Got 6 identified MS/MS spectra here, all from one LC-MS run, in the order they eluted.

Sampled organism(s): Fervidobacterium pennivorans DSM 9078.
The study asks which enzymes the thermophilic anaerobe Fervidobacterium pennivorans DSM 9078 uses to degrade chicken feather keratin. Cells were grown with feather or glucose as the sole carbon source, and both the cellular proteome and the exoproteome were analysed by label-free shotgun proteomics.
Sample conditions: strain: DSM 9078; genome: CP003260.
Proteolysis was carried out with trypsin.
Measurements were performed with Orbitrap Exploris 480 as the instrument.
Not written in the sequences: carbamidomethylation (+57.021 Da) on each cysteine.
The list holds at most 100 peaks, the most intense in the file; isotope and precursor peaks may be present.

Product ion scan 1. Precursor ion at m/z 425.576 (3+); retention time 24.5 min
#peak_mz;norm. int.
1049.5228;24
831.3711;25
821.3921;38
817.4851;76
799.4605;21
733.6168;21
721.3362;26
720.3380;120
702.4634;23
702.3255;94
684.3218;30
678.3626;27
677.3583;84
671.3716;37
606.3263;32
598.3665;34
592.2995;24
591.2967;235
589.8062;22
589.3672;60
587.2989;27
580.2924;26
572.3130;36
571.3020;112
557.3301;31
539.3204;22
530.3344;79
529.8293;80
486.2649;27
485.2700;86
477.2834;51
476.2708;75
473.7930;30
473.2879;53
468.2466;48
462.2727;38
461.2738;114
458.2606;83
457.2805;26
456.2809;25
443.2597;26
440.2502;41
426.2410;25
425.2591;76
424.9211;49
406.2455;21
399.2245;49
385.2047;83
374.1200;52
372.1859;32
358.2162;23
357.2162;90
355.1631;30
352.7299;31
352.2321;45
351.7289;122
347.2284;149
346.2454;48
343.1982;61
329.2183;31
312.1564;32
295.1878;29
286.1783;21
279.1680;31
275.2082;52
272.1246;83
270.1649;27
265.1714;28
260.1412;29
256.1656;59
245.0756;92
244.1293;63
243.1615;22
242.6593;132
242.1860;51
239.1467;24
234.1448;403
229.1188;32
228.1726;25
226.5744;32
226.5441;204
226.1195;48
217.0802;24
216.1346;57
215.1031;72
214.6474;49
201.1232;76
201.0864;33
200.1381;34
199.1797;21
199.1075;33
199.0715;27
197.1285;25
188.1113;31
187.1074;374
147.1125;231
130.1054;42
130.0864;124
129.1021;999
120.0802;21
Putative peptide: KNEIIAEAMKK
Confidence in the match: 0.90
Mods: none | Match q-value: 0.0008
Ions assigned: y1 147.11; y2 275.21; y3 406.25; y4 477.28; y4++ 239.15; y5 606.33; y6 677.36; b3 372.19; b4 485.27; y1-H2O 129.10; y1-NH3 130.09; y8-H2O++ 443.26; b2-NH3 226.12; b3-NH3 355.16; b4-NH3 468.25; y1-H2O M+1 130.11; y6 M+1 678.36
Likely also present: VKDLTEDEISK, 3+, precursor 426.23. Ions: y2 234.14; b3 343.20; y3 347.23; b4 456.28; y4 476.27; b5 557.33; y5 591.30; y6 720.34

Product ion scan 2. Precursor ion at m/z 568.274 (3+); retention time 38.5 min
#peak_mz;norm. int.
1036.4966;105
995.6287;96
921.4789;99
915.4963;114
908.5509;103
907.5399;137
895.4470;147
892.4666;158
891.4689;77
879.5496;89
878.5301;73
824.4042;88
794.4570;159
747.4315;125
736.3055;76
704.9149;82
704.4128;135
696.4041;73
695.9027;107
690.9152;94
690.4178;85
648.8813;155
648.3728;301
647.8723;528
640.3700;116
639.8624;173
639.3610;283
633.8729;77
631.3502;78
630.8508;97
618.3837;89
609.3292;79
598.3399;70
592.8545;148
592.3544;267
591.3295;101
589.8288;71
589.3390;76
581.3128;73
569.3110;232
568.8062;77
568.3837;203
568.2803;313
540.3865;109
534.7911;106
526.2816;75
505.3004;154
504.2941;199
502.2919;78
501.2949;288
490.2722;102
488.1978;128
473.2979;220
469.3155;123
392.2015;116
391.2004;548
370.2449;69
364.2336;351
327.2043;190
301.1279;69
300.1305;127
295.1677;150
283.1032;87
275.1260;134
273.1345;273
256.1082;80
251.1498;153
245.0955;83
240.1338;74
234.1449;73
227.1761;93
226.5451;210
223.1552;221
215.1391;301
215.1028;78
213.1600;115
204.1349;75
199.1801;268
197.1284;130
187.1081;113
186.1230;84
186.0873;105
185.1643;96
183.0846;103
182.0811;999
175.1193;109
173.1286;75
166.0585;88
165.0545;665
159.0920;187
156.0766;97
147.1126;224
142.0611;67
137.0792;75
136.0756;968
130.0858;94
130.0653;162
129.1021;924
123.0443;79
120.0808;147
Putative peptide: NWDDKEPTQVVPM[Oxidation]K
Confidence in the match: 0.90
Mods: oxidation on M13 | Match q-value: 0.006
Ions assigned: y1 147.11; y3 391.20; y4 490.27; y5 589.34; y5++ 295.17; y8 915.50; b2 301.13; y1-H2O 129.10; y1-NH3 130.09; y3-CH4SO 327.20; a2 273.13; imm. W 159.09; y3 M+1 392.20

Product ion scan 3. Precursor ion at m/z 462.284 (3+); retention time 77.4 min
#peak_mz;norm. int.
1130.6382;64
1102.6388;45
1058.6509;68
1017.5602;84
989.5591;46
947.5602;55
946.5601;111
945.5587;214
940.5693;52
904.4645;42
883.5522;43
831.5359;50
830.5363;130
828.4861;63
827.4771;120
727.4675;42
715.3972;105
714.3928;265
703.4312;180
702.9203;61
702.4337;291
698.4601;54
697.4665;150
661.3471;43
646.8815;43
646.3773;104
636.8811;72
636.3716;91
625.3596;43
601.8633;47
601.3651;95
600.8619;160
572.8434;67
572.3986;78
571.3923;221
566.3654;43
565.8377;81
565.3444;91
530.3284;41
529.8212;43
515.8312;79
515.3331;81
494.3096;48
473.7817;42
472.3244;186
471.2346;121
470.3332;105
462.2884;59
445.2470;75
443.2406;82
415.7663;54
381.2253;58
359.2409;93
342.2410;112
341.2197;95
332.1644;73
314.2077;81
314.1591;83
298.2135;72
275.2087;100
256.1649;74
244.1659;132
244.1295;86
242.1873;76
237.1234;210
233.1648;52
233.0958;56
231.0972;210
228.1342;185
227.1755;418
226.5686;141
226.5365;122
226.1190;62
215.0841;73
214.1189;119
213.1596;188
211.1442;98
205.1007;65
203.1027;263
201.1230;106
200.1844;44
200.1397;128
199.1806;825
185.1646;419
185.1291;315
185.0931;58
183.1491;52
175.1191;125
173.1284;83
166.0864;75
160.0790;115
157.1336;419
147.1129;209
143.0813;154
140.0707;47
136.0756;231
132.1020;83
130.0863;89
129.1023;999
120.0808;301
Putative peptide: LAAALDKMVLALR
Confidence in the match: 0.99
Mods: none | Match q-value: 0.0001
Ions assigned: y1 175.12; y3 359.24; y4 472.32; y5 571.39; y6 702.43; y7 830.54; y7++ 415.77; y8 945.56; y9 1058.65; y9++ 529.82; y10++ 565.34; y11++ 600.86; y12++ 636.37; b2 185.13; b3 256.16; a2 157.13; internal AAA 214.12; internal LAL 298.21; y5 M+1 572.40; y11++ M+1 601.37; y11++ M+2 601.86; y6 M+1 703.43; y7 M+1 831.54; y8 M+1 946.56; y8 M+2 947.56
Likely also present: MTVLLIGYLHPK, 3+, precursor 462.27. Ions: y1 147.11; b2 233.10; y2 244.17; b3 332.16; y3 381.23; b4 445.25; y4 494.31; y6 714.39; y7 827.48

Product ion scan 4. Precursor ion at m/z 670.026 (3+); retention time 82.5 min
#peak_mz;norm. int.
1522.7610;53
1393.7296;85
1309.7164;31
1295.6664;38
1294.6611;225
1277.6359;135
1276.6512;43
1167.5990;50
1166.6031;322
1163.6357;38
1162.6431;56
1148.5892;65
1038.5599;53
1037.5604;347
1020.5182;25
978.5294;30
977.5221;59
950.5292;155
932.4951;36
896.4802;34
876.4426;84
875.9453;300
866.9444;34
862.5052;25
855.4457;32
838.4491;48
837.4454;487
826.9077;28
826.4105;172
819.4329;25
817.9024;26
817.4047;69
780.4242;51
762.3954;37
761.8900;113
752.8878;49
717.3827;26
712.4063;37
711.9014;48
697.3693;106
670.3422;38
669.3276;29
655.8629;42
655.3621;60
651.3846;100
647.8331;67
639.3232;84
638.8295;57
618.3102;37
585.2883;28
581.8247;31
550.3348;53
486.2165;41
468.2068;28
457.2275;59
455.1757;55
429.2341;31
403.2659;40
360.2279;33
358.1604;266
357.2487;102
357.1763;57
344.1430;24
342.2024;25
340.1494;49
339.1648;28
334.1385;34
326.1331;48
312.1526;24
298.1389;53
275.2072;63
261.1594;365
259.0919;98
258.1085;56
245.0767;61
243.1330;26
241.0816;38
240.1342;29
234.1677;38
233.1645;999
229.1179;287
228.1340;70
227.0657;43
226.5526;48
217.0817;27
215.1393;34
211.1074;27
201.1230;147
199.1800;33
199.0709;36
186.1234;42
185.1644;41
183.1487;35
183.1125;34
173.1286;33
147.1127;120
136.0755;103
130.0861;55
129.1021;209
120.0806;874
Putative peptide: EDVEILFGKDYQLTPIK
Confidence in the match: 0.99
Mods: none | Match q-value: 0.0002
Ions assigned: y1 147.11; y3 357.25; y7 862.51; y8 977.52; y10 1162.64; y10++ 581.82; y11 1309.72; y11++ 655.36; y12++ 711.90; b2 245.08; b3 344.14; b14++ 826.41; y1-H2O 129.10; y1-NH3 130.09; b2-H2O 227.07; b3-H2O 326.13; b4-H2O 455.18; b14-H2O++ 817.40; a2 217.08; internal VEI 342.20; internal DVEI 457.23; imm. F 120.08; imm. Y 136.08; y11++ M+1 655.86; y12++ M+1 712.41; b14-H2O++ M+1 817.90; b14++ M+1 826.91; y8 M+1 978.53
Likely also present: FIVEEVQESIGETFQKK, 3+, precursor 671.02. Ions: b2 261.16; y2 275.21; b3 360.23; y3 403.27; y4 550.33; b5 618.31; y5 651.38; b6 717.38; y6 780.42; y7 837.45; y8 950.53; y9 1037.56; y10 1166.60; y11 1294.66; y12 1393.73; y13 1522.76

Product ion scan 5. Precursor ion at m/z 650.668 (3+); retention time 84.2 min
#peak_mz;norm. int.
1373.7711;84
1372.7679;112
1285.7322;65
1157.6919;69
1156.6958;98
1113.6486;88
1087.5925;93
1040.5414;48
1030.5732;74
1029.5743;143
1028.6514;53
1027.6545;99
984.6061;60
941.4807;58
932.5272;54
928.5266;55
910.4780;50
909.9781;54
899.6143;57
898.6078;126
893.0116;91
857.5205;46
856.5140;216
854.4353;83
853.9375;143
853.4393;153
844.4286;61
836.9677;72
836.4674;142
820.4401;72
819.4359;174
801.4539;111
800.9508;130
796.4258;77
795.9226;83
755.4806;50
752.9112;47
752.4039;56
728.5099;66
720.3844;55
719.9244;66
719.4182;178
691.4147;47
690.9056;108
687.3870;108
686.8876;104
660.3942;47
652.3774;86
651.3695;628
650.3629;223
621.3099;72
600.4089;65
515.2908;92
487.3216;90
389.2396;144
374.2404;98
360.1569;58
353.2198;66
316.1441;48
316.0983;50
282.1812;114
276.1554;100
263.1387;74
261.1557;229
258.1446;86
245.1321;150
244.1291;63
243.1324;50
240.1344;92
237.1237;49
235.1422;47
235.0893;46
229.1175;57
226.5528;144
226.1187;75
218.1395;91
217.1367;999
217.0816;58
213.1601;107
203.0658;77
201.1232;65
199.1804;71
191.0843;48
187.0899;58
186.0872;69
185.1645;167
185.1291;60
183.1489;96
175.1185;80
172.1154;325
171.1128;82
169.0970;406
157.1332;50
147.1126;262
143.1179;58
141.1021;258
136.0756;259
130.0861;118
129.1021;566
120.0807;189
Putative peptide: MLDSMSEEEGLKLLLNK
Confidence in the match: 0.99
Mods: none | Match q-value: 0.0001
Ions assigned: y1 147.11; y2 261.16; y3 374.24; y4 487.32; y5 600.41; y6 728.51; y8 898.61; y9 1027.65; y10 1156.70; y11 1285.73; y12 1372.77; y12++ 686.89; y13++ 752.40; y14++ 795.92; y15++ 853.44; y16++ 909.98; b2 245.13; b3 360.16; y1-H2O 129.10; y1-NH3 130.09; y2-NH3 244.13; y15-H2O++ 844.43; a2 217.14; a2 M+1 218.14; y12++ M+1 687.39; y13++ M+1 752.91; y14++ M+1 796.43; y15++ M+1 853.94; y15++ M+2 854.44; y8 M+1 899.61; y16++ M+1 910.48; y9 M+1 1028.65; y10 M+1 1157.69; y12 M+1 1373.77

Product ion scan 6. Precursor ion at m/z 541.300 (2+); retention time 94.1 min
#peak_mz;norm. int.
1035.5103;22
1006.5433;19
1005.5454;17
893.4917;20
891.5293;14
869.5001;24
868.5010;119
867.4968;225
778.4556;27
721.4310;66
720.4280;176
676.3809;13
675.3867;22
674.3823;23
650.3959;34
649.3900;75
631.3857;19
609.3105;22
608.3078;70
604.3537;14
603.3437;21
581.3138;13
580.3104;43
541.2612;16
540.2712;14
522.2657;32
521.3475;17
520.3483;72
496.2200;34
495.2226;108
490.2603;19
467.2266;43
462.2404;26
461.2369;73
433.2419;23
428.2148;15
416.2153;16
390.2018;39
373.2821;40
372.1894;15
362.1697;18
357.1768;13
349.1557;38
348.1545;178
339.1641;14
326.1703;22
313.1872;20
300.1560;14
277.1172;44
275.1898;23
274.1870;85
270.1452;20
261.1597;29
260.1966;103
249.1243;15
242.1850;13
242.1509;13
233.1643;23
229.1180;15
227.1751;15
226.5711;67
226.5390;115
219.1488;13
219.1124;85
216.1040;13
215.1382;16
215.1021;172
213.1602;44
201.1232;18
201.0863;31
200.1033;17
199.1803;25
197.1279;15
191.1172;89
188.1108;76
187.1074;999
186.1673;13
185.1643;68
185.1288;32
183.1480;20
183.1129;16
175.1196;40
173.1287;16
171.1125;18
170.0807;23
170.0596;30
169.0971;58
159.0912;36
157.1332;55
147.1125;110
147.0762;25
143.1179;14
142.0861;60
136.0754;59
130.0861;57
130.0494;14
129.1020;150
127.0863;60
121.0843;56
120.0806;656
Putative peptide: DVFAEFIIK
Confidence in the match: 0.99
Mods: none | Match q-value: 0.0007
Ions assigned: y1 147.11; y2 260.20; y3 373.28; y4 520.35; y5 649.39; y6 720.43; y7 867.50; b2 215.10; b3 362.17; y1-H2O 129.10; y1-NH3 130.09; y2-H2O 242.19; y5-H2O 631.39; a2 187.11; internal FA-CO 191.12; internal II-CO 199.18; internal AE 201.09; internal FA 219.11; internal II 227.18; internal FI-CO 233.16; internal EF-CO 249.12; internal FI 261.16; internal EF 277.12; internal FAE 348.15; internal EFI-H2O 372.19; internal EFI 390.20; internal AEFI 461.24; internal FAEF 495.22; imm. F 120.08; imm. F M+1 121.08; a2 M+1 188.11; b2 M+1 216.10; internal FAE M+1 349.16; internal AEFI M+1 462.24; y4 M+1 521.35; y5 M+1 650.40; y6 M+1 721.43; y7 M+1 868.50; y7 M+2 869.50